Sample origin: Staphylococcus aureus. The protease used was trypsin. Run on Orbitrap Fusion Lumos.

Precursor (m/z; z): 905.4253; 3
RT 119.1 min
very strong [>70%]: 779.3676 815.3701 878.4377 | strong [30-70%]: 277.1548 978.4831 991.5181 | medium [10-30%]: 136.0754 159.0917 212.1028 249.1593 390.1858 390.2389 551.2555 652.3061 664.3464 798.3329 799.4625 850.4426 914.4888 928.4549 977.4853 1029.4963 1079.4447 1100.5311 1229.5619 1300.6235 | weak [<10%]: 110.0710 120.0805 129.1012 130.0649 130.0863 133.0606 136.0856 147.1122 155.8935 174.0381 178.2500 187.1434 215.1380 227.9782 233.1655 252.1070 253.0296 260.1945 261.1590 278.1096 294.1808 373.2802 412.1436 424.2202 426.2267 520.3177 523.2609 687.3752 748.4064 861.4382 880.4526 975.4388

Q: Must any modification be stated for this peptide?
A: Yes: oxidation on M8.

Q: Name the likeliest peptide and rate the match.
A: YIIFPNPM[+15.9949]YGSWEATIYNNNYK
Confidence: 98%

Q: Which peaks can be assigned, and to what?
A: 120.0805 -> immonium F; 129.1012 -> y1-H2O; 130.0863 -> y1-NH3; 136.0754 -> immonium Y; 147.1122 -> y1; 159.0917 -> immonium W; 249.1593 -> a2; 277.1548 -> b2; 390.2389 -> b3; 424.2202 -> y3; 652.3061 -> y5; 748.4064 -> b6; 798.3329 -> y6-NH3; 815.3701 -> y6; 928.4549 -> y7; 1029.4963 -> y8; 1100.5311 -> y9

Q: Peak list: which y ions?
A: y1, y3, y5, y6, y7, y8 and y9.

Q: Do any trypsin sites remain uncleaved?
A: There are none.